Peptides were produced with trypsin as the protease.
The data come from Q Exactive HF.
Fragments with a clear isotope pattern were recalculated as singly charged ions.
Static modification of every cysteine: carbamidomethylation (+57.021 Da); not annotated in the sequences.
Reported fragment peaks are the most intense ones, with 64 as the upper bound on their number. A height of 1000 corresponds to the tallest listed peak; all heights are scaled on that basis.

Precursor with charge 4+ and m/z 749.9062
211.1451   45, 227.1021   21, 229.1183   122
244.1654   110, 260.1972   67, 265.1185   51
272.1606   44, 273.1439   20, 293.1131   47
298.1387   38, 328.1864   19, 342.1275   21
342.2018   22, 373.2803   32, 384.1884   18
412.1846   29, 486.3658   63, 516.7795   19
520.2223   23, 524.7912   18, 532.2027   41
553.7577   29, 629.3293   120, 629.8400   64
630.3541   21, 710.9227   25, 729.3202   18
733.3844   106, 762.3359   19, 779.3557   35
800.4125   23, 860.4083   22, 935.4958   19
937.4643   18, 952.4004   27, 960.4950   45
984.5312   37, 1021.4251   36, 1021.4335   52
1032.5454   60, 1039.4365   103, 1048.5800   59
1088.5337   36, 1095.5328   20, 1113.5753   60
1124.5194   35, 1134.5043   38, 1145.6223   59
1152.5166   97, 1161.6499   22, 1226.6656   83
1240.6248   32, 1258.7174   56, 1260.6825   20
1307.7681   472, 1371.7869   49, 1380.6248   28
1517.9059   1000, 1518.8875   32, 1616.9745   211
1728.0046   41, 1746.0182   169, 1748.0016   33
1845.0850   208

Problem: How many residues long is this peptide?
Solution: Residue count: 25.

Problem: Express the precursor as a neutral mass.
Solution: It comes to 2995.596 Da, via (m/z − 1.00728) × 4.

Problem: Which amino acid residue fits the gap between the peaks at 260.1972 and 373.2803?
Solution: The separation is 113.0831, consistent with leucine or isoleucine (L/I) at residue mass 113.0841.

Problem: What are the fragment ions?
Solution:
- 260.1972: y2 +IK
- 373.2803: y3 +L
- 486.3658: y4 +I
- 1307.7681: y11
- 710.9227: y12 2+ +L
- 1517.9059: y13 +P
- 1616.9745: y14 +V
- 1746.0182: y15 +E
- 1845.0850: y16 +V
- 293.1131: b2 +YE
- 762.3359: b6
- 952.4004: b7 +W(+3.99)
- 1039.4365: b8 +S
- 520.2223: b8 2+
- 1152.5166: b9 +I
- 1380.6248: b11 +VE
- 1728.0046: y15-H2O
- 1021.4251: b8-H2O
- 1134.5043: b9-H2O
- 265.1185: a2
- 1124.5194: a9
- 211.1451: int(PL)
- 227.1021: int(PE)
- 229.1183: int(VE)
- 328.1864: int(VEV)
- 342.1275: int(PED)
- 342.2018: int(IVE)
- 532.2027: int(PEDW(+3.99))

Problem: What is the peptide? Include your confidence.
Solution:
* YEKPEDW(+3.99)SIVEVPLPELRPNDILIK (fairly high, 90%)

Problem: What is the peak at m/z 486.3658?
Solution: Assignment for m/z 486.3658: y4, i.e. the last 4 residues (ILIK), charge 1+.